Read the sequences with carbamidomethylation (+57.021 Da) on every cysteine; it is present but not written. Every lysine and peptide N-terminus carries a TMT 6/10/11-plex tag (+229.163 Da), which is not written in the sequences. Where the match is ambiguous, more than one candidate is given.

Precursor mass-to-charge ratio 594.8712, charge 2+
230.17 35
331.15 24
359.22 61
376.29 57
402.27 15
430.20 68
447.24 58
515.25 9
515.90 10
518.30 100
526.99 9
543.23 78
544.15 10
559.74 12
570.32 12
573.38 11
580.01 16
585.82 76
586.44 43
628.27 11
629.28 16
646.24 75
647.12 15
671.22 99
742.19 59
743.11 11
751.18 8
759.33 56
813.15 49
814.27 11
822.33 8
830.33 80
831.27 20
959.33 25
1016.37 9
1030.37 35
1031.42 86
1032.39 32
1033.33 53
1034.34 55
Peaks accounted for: y1 +K = 376.29, y2 +A = 447.24, y3 +A = 518.30, y4 +Q = 646.24, y5 +L = 759.33, y6 +A = 830.33, b1 +E = 359.22, b2 +A = 430.20, b3 +L = 543.23, b4 +Q = 671.22, b5 +A = 742.19, b6 +A = 813.15, y4-H2O = 628.27, y4-NH3 = 629.28, a1 = 331.15, a2 = 402.27, a3 = 515.25, precursor-H2O(2+) = 585.82, b3 M+1 = 544.15, y4 M+1 = 647.12, b5 M+1 = 743.11, b6 M+1 = 814.27, y6 M+1 = 831.27
Leading candidate: EALQAAK (prob. 99%)
Modified residues: only the fixed ones | Formula: C47[13C]8H95N11[15N]2O15 | Mass error: -0.1 ppm | Cleavages seen: 6 of 6 | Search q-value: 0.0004 | Neutral mass: 1187.728 Da | Order not fixed by the main ion series: none

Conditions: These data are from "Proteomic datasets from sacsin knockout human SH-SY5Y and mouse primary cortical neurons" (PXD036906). Sample: Mus musculus. The peptides come from proteins digested with trypsin. Fragmentation type: CID. Fragment m/z values are accurate only to about 0.5.